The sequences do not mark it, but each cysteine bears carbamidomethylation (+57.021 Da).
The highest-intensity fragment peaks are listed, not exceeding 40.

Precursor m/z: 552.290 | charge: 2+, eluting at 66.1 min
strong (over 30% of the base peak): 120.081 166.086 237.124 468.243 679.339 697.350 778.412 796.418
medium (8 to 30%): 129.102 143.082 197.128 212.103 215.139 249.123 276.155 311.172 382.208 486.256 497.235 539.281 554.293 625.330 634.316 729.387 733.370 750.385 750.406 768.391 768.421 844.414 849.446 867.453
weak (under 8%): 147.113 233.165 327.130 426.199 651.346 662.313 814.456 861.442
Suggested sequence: ELKDPNVAAF [0.99]
Elemental formula: C50H78N12O16; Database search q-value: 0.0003; Neutral mass: 1102.565 Da; Order not fixed by the main ion series: E1-L2, K3-D4, P5-N6
Assignments: 166.086 y1 | 237.124 y2 | 861.442 y8 | 486.256 b4 | 697.350 b6 | 796.418 b7 | 867.453 b8 | 844.414 y8-NH3 | 468.243 b4-H2O | 679.339 b6-H2O | 778.412 b7-H2O | 849.446 b8-H2O | 215.139 a2 | 768.421 a7 | 143.082 internal AA | 212.103 internal PN | 311.172 internal PNV | 327.130 internal DPN | 382.208 internal PNVA | 426.199 internal DPNV | 120.081 Imm-F

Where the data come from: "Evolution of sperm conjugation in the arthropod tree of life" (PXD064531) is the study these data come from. Experimental condition: organism: Cuerna striata; material: spermatostyles (pooled from several males); extract: SDS-PAGE gel slice, in-gel tryptic digest; fraction: gel slice 4. The peptides result from digestion with trypsin. Measurements were performed with Orbitrap Fusion Lumos as the instrument.